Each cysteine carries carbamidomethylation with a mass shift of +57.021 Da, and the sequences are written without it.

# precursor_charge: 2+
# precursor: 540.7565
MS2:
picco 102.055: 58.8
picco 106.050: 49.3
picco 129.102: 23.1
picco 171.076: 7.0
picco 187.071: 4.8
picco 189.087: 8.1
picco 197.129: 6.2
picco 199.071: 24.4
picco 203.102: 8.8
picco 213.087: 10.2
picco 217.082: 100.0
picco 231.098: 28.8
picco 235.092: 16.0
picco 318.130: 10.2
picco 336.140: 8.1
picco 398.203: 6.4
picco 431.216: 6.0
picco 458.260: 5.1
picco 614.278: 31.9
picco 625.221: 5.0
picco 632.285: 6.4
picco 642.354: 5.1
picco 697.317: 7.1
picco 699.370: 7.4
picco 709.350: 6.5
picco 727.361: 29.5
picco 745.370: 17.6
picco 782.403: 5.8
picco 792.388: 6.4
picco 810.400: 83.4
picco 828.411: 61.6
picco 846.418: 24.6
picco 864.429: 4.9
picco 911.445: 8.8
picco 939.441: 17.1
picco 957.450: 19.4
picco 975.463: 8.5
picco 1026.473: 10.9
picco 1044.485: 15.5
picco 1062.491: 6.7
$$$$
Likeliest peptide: ESAKSELTES (secure, 99%)
PTMs: none; Chemical formula: C43H73N11O21; Precursor error: +0.2 ppm; Share of listed intensity explained: 71%; Bonds covered: 5 of 9; Source protein: A-kinase anchor protein 12 (AKAP12, Q02952); Species: Homo sapiens; Observed mass: 1079.498 Da
Fragment matches:
102.055  a_1+
106.050  y_1+
189.087  a_2+
199.071  b_2-H2O+
203.102  TE-CO internal
213.087  TE-H2O internal
217.082  b_2+
231.098  TE internal
235.092  y_2+
318.130  y_3-H2O+
336.140  y_3+
398.203  b_4-H2O+
431.216  y_4-H2O+
458.260  KSEL internal
614.278  b_6-H2O+
632.285  b_6+
727.361  b_7-H2O+
745.370  b_7+
828.411  b_8-H2O+
846.418  b_8+
864.429  y_8+
957.450  b_9-H2O+
975.463  b_9+

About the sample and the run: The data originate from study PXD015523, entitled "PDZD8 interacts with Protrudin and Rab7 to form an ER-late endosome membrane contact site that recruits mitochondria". Sample: Homo sapiens. Sample conditions: strain: HCT116; material: cells; treatment: DSP crosslinking; extract: immunoprecipitation, on-bead tryptic digest. Proteolysis was carried out with trypsin. For these measurements the instrument was Q Exactive Plus. Note that fragments of known charge are reported as if singly charged.